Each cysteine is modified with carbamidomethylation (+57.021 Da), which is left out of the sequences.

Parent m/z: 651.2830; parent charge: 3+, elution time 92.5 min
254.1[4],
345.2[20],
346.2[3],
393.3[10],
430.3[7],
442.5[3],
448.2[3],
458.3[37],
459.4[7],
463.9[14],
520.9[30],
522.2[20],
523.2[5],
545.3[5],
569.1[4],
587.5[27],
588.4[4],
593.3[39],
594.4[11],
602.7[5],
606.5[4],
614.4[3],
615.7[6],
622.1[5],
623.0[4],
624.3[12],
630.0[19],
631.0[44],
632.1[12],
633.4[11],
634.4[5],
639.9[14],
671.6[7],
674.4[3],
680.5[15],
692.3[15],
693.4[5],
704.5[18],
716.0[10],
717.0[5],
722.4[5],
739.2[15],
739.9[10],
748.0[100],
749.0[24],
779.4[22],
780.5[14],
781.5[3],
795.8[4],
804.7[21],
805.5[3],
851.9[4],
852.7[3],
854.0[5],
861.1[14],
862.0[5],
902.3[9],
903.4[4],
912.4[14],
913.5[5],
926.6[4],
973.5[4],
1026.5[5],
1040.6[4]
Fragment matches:
- y3 +FAR, 393.3
- y4 +E, 522.2
- y5 +A, 593.3
- y6 +E, 722.4
- y7 +G, 779.4
- y8 +M(ox), 926.6
- y8²⁺, 463.9
- y9 +N, 1040.6
- y9²⁺, 520.9
- y11²⁺ +GY, 631.0
- y12²⁺ +M(ox), 704.5
- y13²⁺ +S, 748.0
- y14²⁺ +I, 804.7
- y15²⁺ +L, 861.1
- b3 +ACL, 345.2
- b4 +I, 458.3
- b5 +S, 545.3
- b6 +M(ox), 692.3
- b8 +GY, 912.4
- b9 +N, 1026.5
- b10²⁺ +M(ox), 587.5
- b12²⁺ +GE, 680.5
- b13²⁺ +A, 716.0
- b15²⁺ +EF, 854.0
- a4, 430.3
- b4+i, 459.4
- y4+i, 523.2
- y5+i, 594.4
- b6+i, 693.4
- b8+i, 913.5
Interpretation: ACLISM(ox)GYNM(ox)GEAEFAR, confident
Formula: C81H126N22O28S3
Mass error: -0.1 ppm
Matched intensity: 69%
Backbone bonds with an ion: 13 of 16
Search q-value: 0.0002
Observed mass: 1950.827 Da
Order taken from the database: A1-C2, G7-Y8, A16-R17

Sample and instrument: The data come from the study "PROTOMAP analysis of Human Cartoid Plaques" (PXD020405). Origin (species): Homo sapiens. Experimental condition: material: carotid atherosclerotic plaque tissue; clinical group: carotid atherosclerosis; method: SDS-PAGE in-gel tryptic digest, label-free LC-MS/MS; fraction: gel band 5. Protease: trypsin. For these spectra the fragmentation method was CID. Fragment m/z values are accurate only to about 0.5.